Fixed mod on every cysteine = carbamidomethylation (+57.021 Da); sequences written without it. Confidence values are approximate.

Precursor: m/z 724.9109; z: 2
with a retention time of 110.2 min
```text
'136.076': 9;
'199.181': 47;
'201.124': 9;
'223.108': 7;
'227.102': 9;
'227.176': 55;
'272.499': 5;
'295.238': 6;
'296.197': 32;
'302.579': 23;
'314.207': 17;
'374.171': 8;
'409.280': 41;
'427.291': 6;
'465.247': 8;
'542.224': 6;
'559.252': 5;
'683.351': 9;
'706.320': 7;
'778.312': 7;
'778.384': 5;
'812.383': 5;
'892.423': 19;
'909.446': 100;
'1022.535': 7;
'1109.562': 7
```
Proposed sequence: LLLSIPEFANFGK 0.99
Chemical formula: C70H109N15O18 | Calculated monoisotopic mass: 1447.8075 Da | Mass error: -0.2 ppm | Intensity explained: 84% | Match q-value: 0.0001 | Source protein: Coatomer subunit gamma (KK1_012349, A0A151TG92) | Location: 639-651
Assigned peaks:
- 909.45: y8+
- 227.18: b2+
- 199.18: a2+
- 409.28: b4-H2O+
- 296.20: int(LLS-H2O)
- 892.42: y8-NH3+
- 314.21: int(LLS)
- 201.12: int(LS)
- 683.35: y6+
- 227.10: int(PE)
- 465.25: y4+
- 374.17: int(PEF)
- 1109.56: y10+
- 1022.54: y9+
- 706.32: int(PEFANF)
- 427.29: b4+
- 559.25: int(PEFAN)

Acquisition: Sample species: Cajanus cajan. Sample details: material: leaf. Protease for the digest: trypsin. MS instrument: Q Exactive HF.